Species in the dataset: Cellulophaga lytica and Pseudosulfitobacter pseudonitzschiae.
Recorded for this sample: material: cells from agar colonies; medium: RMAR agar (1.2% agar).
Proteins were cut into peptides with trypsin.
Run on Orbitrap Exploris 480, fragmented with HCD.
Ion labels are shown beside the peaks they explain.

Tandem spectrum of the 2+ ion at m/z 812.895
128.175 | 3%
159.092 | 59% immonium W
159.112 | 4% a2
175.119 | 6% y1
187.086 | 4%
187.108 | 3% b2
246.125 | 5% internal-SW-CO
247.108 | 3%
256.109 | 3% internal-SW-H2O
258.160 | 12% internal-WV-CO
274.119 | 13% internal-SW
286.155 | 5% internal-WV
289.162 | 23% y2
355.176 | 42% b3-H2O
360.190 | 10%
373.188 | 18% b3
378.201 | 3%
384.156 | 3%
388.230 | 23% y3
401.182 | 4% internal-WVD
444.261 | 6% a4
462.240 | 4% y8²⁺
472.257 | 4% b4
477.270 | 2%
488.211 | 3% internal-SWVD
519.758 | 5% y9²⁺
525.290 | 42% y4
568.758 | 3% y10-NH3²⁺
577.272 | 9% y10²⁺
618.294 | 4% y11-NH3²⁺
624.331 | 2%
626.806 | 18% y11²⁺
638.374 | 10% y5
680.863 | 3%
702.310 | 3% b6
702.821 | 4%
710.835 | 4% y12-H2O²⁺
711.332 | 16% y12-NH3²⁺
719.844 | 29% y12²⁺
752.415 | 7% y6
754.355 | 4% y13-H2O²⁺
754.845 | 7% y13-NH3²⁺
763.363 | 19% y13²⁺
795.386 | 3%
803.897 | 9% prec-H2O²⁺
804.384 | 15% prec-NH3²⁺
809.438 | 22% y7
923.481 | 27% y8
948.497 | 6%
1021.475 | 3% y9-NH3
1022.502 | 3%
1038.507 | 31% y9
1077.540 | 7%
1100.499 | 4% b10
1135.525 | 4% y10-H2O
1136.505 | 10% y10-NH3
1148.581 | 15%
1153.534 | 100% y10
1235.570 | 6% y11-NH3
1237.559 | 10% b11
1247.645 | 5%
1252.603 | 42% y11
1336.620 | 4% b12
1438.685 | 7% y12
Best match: VSWVDDNGNIHVNR [99%]
PTMs: none | Chemical formula: C69H105N23O23 | Calculated mass: 1623.7754 Da | Share of listed intensity explained: 90% | Bond coverage: 13 of 13 | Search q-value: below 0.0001 | Residues the ladder does not order: none
Apparently also in the isolation window: YTLVAESEADLKTGK (2+), giving 378.201: b3, 477.270: b4, 948.497: y9, 1077.540: y10, 1148.581: y11, 1247.645: y12